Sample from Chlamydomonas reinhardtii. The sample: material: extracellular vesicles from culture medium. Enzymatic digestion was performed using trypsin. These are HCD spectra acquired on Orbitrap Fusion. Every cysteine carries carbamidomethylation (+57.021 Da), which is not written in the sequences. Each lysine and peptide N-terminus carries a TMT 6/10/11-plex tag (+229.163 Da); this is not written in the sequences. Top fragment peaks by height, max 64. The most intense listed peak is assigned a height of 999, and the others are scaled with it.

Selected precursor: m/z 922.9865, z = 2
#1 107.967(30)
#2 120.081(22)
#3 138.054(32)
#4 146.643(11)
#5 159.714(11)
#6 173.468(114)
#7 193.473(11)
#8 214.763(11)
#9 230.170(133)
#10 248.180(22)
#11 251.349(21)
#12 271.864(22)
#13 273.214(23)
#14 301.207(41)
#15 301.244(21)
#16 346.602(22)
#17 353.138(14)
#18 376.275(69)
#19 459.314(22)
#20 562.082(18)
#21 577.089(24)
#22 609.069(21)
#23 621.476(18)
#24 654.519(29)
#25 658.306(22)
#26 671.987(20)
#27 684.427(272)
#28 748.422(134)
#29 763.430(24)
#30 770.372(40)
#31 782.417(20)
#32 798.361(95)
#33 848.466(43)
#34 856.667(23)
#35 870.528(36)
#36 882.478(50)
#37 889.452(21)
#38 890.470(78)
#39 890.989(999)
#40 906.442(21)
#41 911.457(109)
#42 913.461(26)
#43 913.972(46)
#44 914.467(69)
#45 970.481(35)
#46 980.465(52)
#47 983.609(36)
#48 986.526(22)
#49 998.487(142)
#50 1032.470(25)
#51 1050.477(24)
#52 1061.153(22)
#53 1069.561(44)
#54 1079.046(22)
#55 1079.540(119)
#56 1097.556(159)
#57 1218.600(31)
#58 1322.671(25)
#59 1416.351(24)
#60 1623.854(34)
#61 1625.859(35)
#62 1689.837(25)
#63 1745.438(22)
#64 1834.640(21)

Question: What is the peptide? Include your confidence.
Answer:
  ASCSYLSVPQM(ox)K 99%

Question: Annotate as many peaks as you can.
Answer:
230.170 → tag ion
273.214 → a1
301.207 → b1
376.275 → y1
459.314 → y2-64
684.427 → y4-64
748.422 → y4
770.372 → a5
798.361 → b5
870.528 → y6-64
890.989 → p-64^2
911.457 → b6
913.972 → p-18^2
914.467 → p-17^2
980.465 → b7-18
983.609 → y7-64
998.487 → b7
1069.561 → a8
1079.540 → b8-18
1097.556 → b8
1322.671 → b10

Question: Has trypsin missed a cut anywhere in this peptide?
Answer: None present.